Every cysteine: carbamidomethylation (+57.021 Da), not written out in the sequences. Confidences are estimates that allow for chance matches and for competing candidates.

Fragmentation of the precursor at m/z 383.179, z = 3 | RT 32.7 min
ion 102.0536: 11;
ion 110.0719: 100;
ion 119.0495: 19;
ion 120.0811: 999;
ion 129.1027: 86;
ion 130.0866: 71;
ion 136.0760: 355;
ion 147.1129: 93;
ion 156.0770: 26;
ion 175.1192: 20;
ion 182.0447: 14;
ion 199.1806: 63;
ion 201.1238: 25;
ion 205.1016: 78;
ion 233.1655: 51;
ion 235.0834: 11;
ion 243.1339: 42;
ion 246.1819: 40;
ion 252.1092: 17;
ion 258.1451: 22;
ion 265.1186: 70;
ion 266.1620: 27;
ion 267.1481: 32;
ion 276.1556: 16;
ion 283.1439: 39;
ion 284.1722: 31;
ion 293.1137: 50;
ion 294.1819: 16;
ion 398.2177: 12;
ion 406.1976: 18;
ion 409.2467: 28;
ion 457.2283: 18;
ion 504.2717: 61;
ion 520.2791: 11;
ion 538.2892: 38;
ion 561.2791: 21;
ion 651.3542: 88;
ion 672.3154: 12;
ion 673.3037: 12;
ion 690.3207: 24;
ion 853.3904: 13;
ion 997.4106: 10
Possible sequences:
* FFYEYNHK, probability 0.99
PTMs: none
Monoisotopic mass: 1146.5134 Da
Cleavages seen: 6 of 7
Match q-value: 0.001
Neutral mass: 1146.515 Da
Peak identities: 102.0536 Imm-E, 110.0719 Imm-H, 120.0811 Imm-F, 129.1027 y1-H2O, 130.0866 y1-NH3, 136.0760 Imm-Y, 147.1129 y1, 252.1092 internal-NH, 265.1186 internal-YE-CO, 266.1620 y2-H2O, 267.1481 a2, 284.1722 y2, 293.1137 internal-YE, 398.2177 y3, 561.2791 y4, 672.3154 y5-H2O, 690.3207 y5, 853.3904 y6

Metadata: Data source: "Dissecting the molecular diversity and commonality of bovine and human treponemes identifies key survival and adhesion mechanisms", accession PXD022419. Experimental condition: organism: Treponema pedis; material: cell pellet. Enzyme used for proteolysis: trypsin. Measurements were performed with Q Exactive as the instrument.